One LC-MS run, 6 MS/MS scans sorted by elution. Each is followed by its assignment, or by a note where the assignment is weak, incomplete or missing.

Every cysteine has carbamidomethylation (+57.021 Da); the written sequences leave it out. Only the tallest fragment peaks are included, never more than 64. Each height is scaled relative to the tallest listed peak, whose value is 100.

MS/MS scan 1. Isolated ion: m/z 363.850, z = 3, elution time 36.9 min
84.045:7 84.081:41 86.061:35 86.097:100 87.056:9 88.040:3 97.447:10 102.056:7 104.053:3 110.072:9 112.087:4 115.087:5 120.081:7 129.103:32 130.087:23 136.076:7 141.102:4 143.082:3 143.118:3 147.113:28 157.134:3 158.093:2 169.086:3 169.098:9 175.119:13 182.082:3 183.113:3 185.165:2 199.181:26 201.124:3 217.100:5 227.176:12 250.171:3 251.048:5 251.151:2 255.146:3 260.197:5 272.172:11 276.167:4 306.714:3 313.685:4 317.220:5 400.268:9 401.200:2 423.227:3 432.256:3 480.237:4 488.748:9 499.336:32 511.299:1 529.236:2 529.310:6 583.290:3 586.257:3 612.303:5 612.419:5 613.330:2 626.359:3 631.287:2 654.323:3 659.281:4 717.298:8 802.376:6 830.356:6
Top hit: (+26)-AM(ox)REENGLK, probability 0.85; alternatively none of these, probability 0.15
Modifications: an acetaldehyde adduct on the N-terminus and oxidation on M2
Intensity explained: 49%
Backbone bonds with an ion: 6 of 8
Measured neutral mass: 1088.528 Da
What each peak is: 84.045 (Imm-E-H2O); 84.081 (Imm-K-NH3); 86.097 (Imm-L/I); 87.056 (Imm-N); 102.056 (Imm-E); 104.053 (Imm-M); 112.087 (Imm-R-NH3); 129.103 (y1-H2O); 130.087 (y1-NH3); 147.113 (y1); 217.100 (a2); 260.197 (y2); 317.220 (y3); 401.200 (b3); 423.227 (y7++); 529.236 (internal REEN); 631.287 (a5); 659.281 (b5); 830.356 (b7)

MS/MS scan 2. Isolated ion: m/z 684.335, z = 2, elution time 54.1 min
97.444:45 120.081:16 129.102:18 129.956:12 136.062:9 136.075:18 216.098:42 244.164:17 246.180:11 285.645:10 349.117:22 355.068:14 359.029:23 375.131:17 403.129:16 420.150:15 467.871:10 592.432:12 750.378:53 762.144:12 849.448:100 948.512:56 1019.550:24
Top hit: SNM(ox)AVVTCGSVVK, probability 0.90
Modifications: oxidation on M3
Intensity explained: 55%
Backbone bonds with an ion: 5 of 12
Measured neutral mass: 1366.655 Da
Specificity: one end was not made by the enzyme
What each peak is: 129.102 (y1-H2O); 246.180 (y2); 349.117 (b3); 403.129 (b4-NH3); 420.150 (b4); 750.378 (y7); 849.448 (y8); 948.512 (y9); 1019.550 (y10)

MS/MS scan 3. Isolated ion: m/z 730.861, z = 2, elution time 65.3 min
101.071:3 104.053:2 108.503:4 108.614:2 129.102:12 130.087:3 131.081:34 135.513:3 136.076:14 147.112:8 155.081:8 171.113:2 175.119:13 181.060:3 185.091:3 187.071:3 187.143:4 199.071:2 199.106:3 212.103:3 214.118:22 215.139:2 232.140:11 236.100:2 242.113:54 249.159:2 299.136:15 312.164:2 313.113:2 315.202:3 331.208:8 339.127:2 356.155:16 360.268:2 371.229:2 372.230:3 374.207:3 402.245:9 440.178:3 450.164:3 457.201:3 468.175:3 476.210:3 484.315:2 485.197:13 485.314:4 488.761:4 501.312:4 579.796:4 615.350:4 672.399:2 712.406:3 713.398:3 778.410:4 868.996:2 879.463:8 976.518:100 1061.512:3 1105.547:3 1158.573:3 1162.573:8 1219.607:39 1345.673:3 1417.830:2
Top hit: (+26)-SQGGEPTYNVAVGR, probability 0.80; alternatively none of these, probability 0.20
Measured neutral mass: 1459.707 Da
What each peak is: 101.071 (Imm-Q); 136.076 (Imm-Y); 171.113 (internal VA); 175.119 (y1); 187.071 (internal GE); 199.106 (internal PT); 214.118 (a2); 232.140 (y2); 242.113 (b2); 299.136 (b3); 331.208 (y3); 339.127 (b4-NH3); 356.155 (b4); 402.245 (y4); 457.201 (a5); 468.175 (b5-NH3); 476.210 (internal PTYN); 485.197 (b5); 488.761 (y9++); 501.312 (y5); 615.350 (y6); 778.410 (y7); 879.463 (y8); 976.518 (y9); 1105.547 (y10); 1162.573 (y11); 1219.607 (y12)

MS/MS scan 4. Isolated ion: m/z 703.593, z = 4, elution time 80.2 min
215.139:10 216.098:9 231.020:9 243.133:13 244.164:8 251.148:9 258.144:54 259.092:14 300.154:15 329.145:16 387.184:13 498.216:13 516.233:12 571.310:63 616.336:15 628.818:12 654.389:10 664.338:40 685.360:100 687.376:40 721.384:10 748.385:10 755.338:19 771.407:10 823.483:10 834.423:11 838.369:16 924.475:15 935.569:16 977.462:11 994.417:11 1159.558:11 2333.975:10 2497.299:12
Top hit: SGLEEPGKDGDGQTLAN(deam)GLGPVGESNRR, probability 0.90
Modifications: deamidation on N17
Intensity explained: 36%
Backbone bonds with an ion: 7 of 27
Measured neutral mass: 2810.343 Da
What each peak is: 258.144 (b3); 300.154 (internal GLE); 387.184 (b4); 498.216 (b5-H2O); 516.233 (b5); 571.310 (y11++); 628.818 (y12++); 664.338 (y13++); 771.407 (y15++)

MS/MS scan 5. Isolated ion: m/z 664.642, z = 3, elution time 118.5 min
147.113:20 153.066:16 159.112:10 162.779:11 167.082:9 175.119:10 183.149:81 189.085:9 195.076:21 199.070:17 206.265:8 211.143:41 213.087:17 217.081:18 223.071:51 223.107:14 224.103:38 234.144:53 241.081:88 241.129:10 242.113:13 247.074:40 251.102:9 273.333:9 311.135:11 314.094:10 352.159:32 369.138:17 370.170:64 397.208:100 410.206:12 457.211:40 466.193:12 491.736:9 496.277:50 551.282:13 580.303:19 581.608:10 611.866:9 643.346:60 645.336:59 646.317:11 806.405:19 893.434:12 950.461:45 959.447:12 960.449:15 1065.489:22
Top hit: (+26)-NTQPIMDTDGSYFVYSK, probability 0.90
Modifications: an acetaldehyde adduct on the N-terminus
Intensity explained: 65%
Backbone bonds with an ion: 12 of 16
Measured neutral mass: 1990.904 Da
What each peak is: 147.113 (y1); 183.149 (internal PI-CO); 189.085 (internal DT-CO); 199.070 (internal DT-H2O); 211.143 (internal PI); 217.081 (internal DT); 223.107 (internal SY-CO); 224.103 (b2-H2O); 234.144 (y2); 242.113 (b2); 247.074 (internal MD); 251.102 (internal SY); 352.159 (b3-H2O); 370.170 (b3); 397.208 (y3); 410.206 (internal YFV); 457.211 (internal PIMD); 496.277 (y4); 580.303 (b5); 643.346 (y5); 806.405 (y6); 893.434 (y7); 950.461 (y8); 1065.489 (y9)

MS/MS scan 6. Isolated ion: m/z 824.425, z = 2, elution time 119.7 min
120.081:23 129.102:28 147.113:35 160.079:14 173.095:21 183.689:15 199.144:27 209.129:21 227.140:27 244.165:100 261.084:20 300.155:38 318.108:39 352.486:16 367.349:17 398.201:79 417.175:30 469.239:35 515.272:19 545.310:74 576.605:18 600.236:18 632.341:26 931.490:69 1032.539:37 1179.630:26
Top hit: (+26)-VTNGAFTGEISPGMIK, probability 0.90
Modifications: an acetaldehyde adduct on the N-terminus
Intensity explained: 59%
Backbone bonds with an ion: 8 of 15
Measured neutral mass: 1646.835 Da
What each peak is: 120.081 (Imm-F); 129.102 (y1-H2O); 147.113 (y1); 199.144 (a2); 209.129 (b2-H2O); 227.140 (b2); 300.155 (internal GEI); 398.201 (b4); 469.239 (b5); 545.310 (y5); 632.341 (y6); 931.490 (y9); 1032.539 (y10)

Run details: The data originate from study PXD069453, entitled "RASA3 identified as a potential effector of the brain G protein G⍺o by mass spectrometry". The sample material stems from Mus musculus. Sample details: material: whole brain lysate immunoprecipitate; treatment: control IgG IP; extract: gel plug in-gel tryptic digest. Proteolysis was carried out with trypsin. Spectra were recorded on Q Exactive Plus using HCD fragmentation.